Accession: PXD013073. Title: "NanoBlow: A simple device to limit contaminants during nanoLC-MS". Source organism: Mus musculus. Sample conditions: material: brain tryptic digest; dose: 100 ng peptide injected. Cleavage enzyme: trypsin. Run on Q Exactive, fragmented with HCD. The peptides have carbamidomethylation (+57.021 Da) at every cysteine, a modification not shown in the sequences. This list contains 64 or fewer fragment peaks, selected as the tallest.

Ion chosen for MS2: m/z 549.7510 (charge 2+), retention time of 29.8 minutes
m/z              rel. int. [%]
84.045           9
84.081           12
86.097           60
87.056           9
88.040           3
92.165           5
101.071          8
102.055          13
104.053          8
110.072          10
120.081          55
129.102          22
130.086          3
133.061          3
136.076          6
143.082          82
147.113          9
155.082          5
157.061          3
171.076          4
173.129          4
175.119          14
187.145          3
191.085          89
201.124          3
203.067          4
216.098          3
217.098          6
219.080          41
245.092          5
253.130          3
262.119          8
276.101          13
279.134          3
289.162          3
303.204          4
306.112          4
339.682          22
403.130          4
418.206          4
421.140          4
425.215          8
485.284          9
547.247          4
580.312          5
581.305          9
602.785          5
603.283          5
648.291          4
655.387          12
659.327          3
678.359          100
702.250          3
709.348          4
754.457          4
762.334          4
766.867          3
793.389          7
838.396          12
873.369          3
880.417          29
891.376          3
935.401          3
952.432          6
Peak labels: 175.119 is y1, 425.215 is y3, 581.305 is y5, 678.359 is y6, 339.682 is y6++, 793.389 is y7, 880.417 is y8, 219.080 is b2, 306.112 is b3, 421.140 is b4, 403.130 is b4-H2O, 191.085 is a2, 155.082 is PG internal, 203.067 is SD internal, 88.040 is Imm-D, 104.053 is Imm-M, 136.076 is Imm-Y
Likeliest peptide: SMSDPGVSYR (confidence 0.99)
Molecular formula: C45H71N13O17S | Calculated mass: 1097.4812 Da | Precursor error: +5.7 ppm | Cleavages seen: 6 of 9 | Precursor neutral mass: 1097.487 Da | Peptide ends: one end was not made by the enzyme